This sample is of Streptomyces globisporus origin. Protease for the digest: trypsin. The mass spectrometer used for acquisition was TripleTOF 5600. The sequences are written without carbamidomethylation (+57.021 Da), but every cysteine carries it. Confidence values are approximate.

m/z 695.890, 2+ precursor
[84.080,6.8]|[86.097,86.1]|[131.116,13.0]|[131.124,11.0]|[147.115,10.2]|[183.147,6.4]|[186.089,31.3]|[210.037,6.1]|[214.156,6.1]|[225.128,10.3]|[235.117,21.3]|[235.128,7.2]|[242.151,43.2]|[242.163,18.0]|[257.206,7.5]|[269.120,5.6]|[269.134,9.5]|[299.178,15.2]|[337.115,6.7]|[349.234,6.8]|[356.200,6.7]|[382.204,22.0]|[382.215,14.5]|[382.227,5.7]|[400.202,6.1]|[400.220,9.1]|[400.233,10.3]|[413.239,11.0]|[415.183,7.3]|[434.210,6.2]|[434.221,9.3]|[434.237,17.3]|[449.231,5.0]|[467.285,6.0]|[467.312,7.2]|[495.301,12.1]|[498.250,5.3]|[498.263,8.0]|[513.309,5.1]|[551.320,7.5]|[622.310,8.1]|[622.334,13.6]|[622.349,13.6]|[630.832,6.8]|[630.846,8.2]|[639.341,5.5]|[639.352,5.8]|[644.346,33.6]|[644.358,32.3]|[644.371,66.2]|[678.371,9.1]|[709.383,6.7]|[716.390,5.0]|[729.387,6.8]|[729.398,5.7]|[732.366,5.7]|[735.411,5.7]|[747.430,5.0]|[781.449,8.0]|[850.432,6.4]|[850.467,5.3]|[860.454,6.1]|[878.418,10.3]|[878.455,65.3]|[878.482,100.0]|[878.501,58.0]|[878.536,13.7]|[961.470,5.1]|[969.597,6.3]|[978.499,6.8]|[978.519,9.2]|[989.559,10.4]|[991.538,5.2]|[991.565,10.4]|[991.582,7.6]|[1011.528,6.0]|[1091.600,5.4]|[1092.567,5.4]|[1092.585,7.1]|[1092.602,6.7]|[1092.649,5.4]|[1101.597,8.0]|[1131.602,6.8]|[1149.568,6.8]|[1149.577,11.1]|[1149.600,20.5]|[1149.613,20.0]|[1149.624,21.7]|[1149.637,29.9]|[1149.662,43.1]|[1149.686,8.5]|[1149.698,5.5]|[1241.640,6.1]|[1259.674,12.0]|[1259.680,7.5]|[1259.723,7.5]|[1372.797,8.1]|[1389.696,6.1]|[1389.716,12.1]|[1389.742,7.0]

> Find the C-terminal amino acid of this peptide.
Lysine, symbol K.

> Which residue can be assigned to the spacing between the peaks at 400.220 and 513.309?
They sit 113.089 apart, and that matches leucine or isoleucine (L/I) (residue mass 113.084).

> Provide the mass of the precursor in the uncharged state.
It is 1389.765 Da, since (m/z − 1.00728) × 2 gives that value.

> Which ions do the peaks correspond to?
y1 +K 147.12, y4 +TGE 434.22, y6 +PI 644.36, y8 +PH 878.48, y9 +I 991.57, y10 +T 1092.60, y11 +G 1149.62, y12++ +Q 639.34, b2 +IQ 242.15, b4 +GT 400.22, b5 +I 513.31, y8-H2O 860.45, y11-H2O 1131.60, y12-H2O 1259.67, y12-NH3++ 630.83, b4-H2O 382.20, b5-H2O 495.30, b7-H2O 729.40, a2 214.16, imm K-NH3 84.08, imm L/I 86.10

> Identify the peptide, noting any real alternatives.
* IQGTIPHPITGEK (prob. 99%)

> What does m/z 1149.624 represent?
That's y11 at m/z 1149.624, in other words the last 11 residues (GTIPHPITGEK), charge 1+.

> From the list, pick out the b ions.
b2, b4 and b5.

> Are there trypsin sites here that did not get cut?
No site was missed.